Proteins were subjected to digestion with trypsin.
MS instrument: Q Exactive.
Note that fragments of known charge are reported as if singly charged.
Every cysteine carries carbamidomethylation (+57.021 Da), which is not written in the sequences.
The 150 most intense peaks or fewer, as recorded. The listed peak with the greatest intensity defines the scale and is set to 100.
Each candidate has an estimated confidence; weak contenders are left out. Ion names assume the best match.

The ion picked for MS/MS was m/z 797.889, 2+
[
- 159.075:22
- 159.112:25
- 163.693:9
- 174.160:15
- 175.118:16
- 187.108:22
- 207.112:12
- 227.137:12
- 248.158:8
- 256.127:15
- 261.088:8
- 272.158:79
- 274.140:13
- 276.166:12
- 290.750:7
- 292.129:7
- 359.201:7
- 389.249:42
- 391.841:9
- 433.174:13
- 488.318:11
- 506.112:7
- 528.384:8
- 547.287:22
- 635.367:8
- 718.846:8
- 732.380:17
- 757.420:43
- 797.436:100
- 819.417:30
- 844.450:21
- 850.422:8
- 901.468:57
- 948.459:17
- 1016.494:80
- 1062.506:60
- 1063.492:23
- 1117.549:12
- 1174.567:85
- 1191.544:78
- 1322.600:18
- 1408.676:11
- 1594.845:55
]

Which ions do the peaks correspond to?
y1 +R	175.12
y3 +SP	359.20
y5 +ST	547.29
y7 +PI	757.42
y8 +S	844.45
y9 +G	901.47
y10 +N[+0.9840]	1016.49
y11 +T	1117.55
y12 +G	1174.57
y14 +SF	1408.68
b2 +SV	187.11
b3 +S	274.14
b3-H2O	256.13
a2	159.11
int(GT)	159.08
int(SFG)	292.13

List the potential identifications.
SVSFGTN[+0.9840]GSPISTSPR
Confidence in the match: 99%

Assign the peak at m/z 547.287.
That peak, m/z 547.287, is y5: the last 5 residues (STSPR), charge 1+.

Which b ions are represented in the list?
b2 and b3.

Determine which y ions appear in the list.
y1, y3, y5, y7, y8, y9, y10, y11, y12 and y14.

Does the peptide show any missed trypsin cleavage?
There are none.